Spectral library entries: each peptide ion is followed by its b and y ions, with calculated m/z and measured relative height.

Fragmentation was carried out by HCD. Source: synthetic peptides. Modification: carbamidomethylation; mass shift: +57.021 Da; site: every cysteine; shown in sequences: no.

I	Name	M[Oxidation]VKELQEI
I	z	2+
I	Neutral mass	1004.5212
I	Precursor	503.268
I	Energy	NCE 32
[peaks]
- 132.102(100) y(1)
- 247.111(23) b(2)
- 261.145(23) y(2)
- 309.170(6) b(5)++
- 373.199(23) b(6)++
- 375.206(12) b(3)
- 389.203(4) y(3)
- 437.721(6) b(7)++
- 504.249(46) b(4)
- 617.333(60) b(5)
- 745.391(67) b(6)
- 759.425(19) y(6)
- 874.434(42) b(7)
END

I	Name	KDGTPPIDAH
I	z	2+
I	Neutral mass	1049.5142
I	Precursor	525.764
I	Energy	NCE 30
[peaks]
- 156.077(55) y(1)
- 227.114(35) y(2)
- 244.129(19) b(2)
- 325.169(9) y(6)++
- 342.141(10) y(3)
- 402.198(15) b(4)
- 552.278(14) y(5)
- 649.330(100) y(6)
- 807.400(16) y(8)
- 824.415(19) b(8)
- 895.452(21) b(9)
- 922.427(23) y(9)
END

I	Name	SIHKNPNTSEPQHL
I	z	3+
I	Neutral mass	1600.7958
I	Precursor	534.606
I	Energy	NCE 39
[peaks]
- 132.102(2) y(1)
- 201.123(8) b(2)
- 247.640(9) y(4)++
- 269.161(100) y(2)
- 290.664(2) b(5)++
- 338.182(22) b(3)
- 339.190(4) b(6)++
- 396.212(2) b(7)++
- 397.219(4) y(3)
- 466.277(9) b(4)
- 494.272(55) y(4)
- 511.749(3) y(9)++
- 554.773(3) b(10)++
- 580.320(19) b(5)
- 603.299(2) b(11)++
- 623.315(4) y(5)
- 632.818(1) y(11)++
- 677.373(2) b(6)
- 701.347(2) y(12)++
- 710.347(9) y(6)
- 791.416(1) b(7)
- 811.394(7) y(7)
- 925.437(2) y(8)
- 1022.490(6) y(9)
- 1108.538(3) b(10)
- 1136.533(2) y(10)
END

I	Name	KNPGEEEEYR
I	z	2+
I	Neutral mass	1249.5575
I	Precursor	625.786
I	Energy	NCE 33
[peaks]
- 175.119(3) y(1)
- 243.145(14) b(2)
- 338.182(6) y(2)
- 467.225(3) y(3)
- 504.717(28) y(8)++
- 561.739(5) y(9)++
- 596.267(5) y(4)
- 725.310(7) y(5)
- 854.353(3) y(6)
- 911.374(10) y(7)
- 913.390(1) b(8)
- 1008.427(100) y(8)
- 1122.470(15) y(9)
END

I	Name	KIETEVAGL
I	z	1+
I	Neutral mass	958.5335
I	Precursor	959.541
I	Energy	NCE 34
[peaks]
- 189.123(9) y(2)
- 242.186(12) b(2)
- 260.160(9) y(3)
- 359.229(6) y(4)
- 371.229(50) b(3)
- 472.277(21) b(4)
- 601.319(89) b(5)
- 700.388(100) b(6)
- 718.362(3) y(7)
- 771.425(80) b(7)
- 828.446(27) b(8)
END

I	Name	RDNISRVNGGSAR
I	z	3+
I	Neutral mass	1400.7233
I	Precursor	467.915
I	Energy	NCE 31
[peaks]
- 175.119(67) y(1)
- 447.231(33) y(5)
- 561.274(33) y(6)
- 565.805(100) y(11)++
- 578.794(33) b(11)++
- 614.313(67) b(12)++
- 623.318(100) y(12)++
END

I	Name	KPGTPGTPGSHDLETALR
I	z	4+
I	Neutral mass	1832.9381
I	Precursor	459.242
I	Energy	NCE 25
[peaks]
- 175.119(2) y(1)
- 226.155(1) b(2)
- 230.648(1) y(4)++
- 288.203(3) y(2)
- 320.177(6) b(7)++
- 359.240(4) y(3)
- 384.224(7) b(4)
- 399.207(47) y(11)+++
- 432.890(1) y(12)+++
- 460.288(14) y(4)
- 477.754(4) y(8)++
- 521.270(3) y(9)++
- 538.298(19) b(6)
- 549.781(12) y(10)++
- 589.330(9) y(5)
- 598.307(100) y(11)++
- 639.346(16) b(7)
- 648.831(1) y(12)++
- 702.414(5) y(6)
- 817.441(4) y(7)
END

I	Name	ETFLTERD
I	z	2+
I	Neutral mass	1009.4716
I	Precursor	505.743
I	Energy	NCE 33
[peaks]
- 231.098(8) b(2)
- 290.146(10) y(2)
- 317.164(1) y(5)++
- 378.166(2) b(3)
- 419.188(18) y(3)
- 520.236(100) y(4)
- 633.320(56) y(5)
- 780.389(43) y(6)
END

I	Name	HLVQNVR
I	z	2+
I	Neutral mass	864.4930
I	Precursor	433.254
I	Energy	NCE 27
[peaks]
- 175.119(7) y(1)
- 251.150(53) b(2)
- 350.219(5) b(3)
- 388.230(4) y(3)
- 516.289(18) y(4)
- 592.320(4) b(5)
- 615.357(100) y(5)
- 691.389(2) b(6)
- 728.441(51) y(6)
END